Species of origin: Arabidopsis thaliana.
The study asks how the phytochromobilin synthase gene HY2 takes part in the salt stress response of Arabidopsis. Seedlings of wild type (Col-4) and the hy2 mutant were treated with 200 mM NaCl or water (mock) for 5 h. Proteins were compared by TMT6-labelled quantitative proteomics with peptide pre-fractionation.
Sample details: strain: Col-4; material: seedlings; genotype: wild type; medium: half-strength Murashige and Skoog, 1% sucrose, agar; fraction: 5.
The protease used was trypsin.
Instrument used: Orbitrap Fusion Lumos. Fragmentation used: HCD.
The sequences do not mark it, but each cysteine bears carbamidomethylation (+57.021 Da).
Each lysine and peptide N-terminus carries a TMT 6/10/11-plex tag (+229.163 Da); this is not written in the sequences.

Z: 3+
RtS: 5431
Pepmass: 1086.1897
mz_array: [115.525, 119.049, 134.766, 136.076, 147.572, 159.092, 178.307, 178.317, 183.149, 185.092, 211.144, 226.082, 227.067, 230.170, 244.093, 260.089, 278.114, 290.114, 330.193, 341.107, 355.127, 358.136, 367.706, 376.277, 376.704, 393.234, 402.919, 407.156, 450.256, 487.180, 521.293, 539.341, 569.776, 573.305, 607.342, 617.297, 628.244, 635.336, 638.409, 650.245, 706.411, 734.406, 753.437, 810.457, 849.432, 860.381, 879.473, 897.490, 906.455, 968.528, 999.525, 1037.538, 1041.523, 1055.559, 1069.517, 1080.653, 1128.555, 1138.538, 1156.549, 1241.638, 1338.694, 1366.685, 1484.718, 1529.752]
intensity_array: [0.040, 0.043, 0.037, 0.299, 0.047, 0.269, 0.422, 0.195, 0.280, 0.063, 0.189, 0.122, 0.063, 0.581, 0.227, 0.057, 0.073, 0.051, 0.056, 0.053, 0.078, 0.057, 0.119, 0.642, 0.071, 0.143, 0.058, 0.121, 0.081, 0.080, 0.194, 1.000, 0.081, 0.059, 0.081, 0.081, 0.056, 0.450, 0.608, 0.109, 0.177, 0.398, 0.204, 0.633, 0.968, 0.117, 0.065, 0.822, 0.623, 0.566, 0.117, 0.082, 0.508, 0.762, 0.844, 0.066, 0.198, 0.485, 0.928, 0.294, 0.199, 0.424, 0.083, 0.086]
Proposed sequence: YGANVDGYSPIYNENEWSASGDVYK
Confidence: 99%
Matched intensity: 88% | Backbone bonds with an ion: 21 of 24 | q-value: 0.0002 | Source protein: Photosystem II 10 kDa polypeptide, chloroplastic (PSBR, P27202) | Residues: 84-108 | Protein's organism: Arabidopsis thaliana | Precursor neutral mass: 3255.547 Da | Stretches of unproven order: P10-I11, N13-E14, N15-E16
What each peak is: Y immonium at 136.076 | W immonium at 159.092 | internal PI-CO at 183.149 | internal SP at 185.092 | internal PI at 211.144 | internal NE-H2O at 226.082 | tag ion at 230.170 | internal NE at 244.093 | internal SGD at 260.089 | internal YN at 278.114 | internal NEN at 358.136 | y1+ at 376.277 | b1+ at 393.234 | internal YNE at 407.156 | b2+ at 450.256 | internal NENE at 487.180 | b3+ at 521.293 | y2+ at 539.341 | a4+ at 607.342 | internal PIYNE at 617.297 | b4+ at 635.336 | y3+ at 638.409 | a5+ at 706.411 | b5+ at 734.406 | y4+ at 753.437 | y5+ at 810.457 | b6+ at 849.432 | y6-H2O+ at 879.473 | y6+ at 897.490 | b7+ at 906.455 | y7+ at 968.528 | a8+ at 1041.523 | y8+ at 1055.559 | b8+ at 1069.517 | a9+ at 1128.555 | b9-H2O+ at 1138.538 | b9+ at 1156.549 | y9+ at 1241.638 | a11+ at 1338.694 | b11+ at 1366.685 | y11+ at 1484.718 | b12+ at 1529.752